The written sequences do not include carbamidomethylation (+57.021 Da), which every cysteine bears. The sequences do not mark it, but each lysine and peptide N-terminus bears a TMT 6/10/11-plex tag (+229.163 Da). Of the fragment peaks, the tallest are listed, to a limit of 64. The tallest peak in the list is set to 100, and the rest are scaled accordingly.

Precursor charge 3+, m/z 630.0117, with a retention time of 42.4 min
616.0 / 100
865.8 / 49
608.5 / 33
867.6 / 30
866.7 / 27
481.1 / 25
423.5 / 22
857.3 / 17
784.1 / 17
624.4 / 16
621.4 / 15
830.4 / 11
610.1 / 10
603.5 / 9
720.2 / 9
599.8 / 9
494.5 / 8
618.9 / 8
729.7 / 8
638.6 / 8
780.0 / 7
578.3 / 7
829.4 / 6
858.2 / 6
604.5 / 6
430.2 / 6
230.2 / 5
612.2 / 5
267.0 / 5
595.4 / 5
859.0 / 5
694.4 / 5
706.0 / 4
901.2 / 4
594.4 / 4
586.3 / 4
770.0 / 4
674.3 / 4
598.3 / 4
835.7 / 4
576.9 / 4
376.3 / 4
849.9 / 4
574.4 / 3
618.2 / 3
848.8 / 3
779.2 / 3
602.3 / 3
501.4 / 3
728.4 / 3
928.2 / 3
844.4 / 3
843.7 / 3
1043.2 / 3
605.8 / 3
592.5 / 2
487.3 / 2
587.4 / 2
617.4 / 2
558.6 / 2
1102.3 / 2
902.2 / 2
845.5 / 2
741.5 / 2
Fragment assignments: 741.5 = y5; 694.4 = y8 2+; 501.4 = b3; 494.5 = b5 2+; 574.4 = b6 2+; 638.6 = b7 2+; 720.2 = b8 2+; 784.1 = b9 2+; 857.3 = b10 2+; 624.4 = p-H2O 3+
Call: TGIKECQYQFR
Assignment confidence: high
Other contenders: n/a
Elemental formula: C78[13C]8H136N20[15N]2O23S | Calculated monoisotopic mass: 1887.0078 Da | Share of listed intensity explained: 15% | Backbone bonds with an ion: 7 of 10 | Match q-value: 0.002 | From protein: Protein Wnt-5a (WNT5A, P41221) | Protein positions: 99-109 | Order not fixed by the main ion series: T1-I3, K4-E5

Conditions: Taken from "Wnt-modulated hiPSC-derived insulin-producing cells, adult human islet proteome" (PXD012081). The sample under study is from Homo sapiens. Protease for the digest: trypsin. The mass spectrometer used was Orbitrap Fusion, with CID as the fragmentation method. Fragments were measured at unit resolution, so match them within 0.5 m/z.